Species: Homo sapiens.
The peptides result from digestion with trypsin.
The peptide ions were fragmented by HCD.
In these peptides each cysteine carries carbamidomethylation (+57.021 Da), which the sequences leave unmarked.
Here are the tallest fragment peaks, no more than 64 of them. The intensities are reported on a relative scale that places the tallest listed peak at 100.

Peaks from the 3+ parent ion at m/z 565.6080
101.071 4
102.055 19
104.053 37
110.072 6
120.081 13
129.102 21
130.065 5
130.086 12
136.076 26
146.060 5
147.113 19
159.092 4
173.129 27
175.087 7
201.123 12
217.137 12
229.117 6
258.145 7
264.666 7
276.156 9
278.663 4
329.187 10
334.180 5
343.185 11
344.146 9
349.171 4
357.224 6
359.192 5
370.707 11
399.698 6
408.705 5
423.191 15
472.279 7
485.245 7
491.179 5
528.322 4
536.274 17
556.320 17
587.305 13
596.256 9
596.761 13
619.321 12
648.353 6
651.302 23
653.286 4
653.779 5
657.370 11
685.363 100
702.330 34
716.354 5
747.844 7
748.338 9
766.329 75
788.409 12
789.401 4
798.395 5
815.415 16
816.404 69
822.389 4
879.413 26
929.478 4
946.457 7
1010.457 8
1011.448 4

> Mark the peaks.
imm. Q: 101.071
imm. E: 102.055
imm. M: 104.053
y1-18: 129.102
y1-17: 130.086
y1: 147.113
a2: 173.129
b2: 201.123
internal-LD: 229.117
y2-18: 258.145
y2: 276.156
b5^2+: 278.663
b6-18^2+: 334.180
b6^2+: 343.185
internal-LDD: 344.146
b3: 357.224
y3-64: 359.192
b7-18^2+: 399.698
b7^2+: 408.705
y3: 423.191
y4-64: 472.279
internal-RQAE: 485.245
internal-DDLM(+15.99): 491.179
a5: 528.322
y4: 536.274
b5: 556.320
y5-64: 587.305
y10-18^2+: 596.761
y5: 651.302
a6: 657.370
b6: 685.363
y6-64: 702.330
y12^2+: 747.844
y6: 766.329
a7: 788.409
b7-18: 798.395
y7-64: 815.415
b7: 816.404
y7: 879.413
y8-64: 946.457
y8: 1010.457

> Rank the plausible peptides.
TVRQAEMLDDLM(+15.99)EK [99%]

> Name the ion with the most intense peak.
The signal at m/z 685.363 corresponds to b6, namely the first 6 residues (TVRQAE), charge 1+.